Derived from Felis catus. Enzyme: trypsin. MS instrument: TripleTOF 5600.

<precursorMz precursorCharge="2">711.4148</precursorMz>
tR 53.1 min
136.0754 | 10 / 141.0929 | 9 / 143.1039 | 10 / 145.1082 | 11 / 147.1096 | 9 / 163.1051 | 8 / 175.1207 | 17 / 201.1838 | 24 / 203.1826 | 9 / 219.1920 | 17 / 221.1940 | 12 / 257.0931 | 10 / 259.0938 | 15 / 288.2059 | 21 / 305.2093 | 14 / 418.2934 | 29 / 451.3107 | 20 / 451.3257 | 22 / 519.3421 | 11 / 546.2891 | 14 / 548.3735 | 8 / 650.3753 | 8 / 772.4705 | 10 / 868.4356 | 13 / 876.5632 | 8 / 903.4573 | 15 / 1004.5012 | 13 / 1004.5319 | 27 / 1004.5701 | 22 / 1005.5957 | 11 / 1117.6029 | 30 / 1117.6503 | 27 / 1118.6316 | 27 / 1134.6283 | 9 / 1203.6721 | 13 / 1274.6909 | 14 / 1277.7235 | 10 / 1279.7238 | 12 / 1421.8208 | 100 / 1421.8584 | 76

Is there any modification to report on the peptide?
Yes, list an iTRAQ 8-plex tag on the N-terminus.

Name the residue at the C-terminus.
Arginine (R).

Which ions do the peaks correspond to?
175.1207 = y1 +R, 288.2059 = y2 +L, 546.2891 = y4 +EE, 772.4705 = y6 +IL, 1004.5319 = y8 +TM, 418.2934 = b1 +(+304.21)-L, 519.3421 = b2 +T, 650.3753 = b3 +M, 876.5632 = b5 +IL, 1005.5957 = b6 +E, 1134.6283 = b7 +E

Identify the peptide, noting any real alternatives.
(+304.21)-LTMILEELR
ID confidence: very strong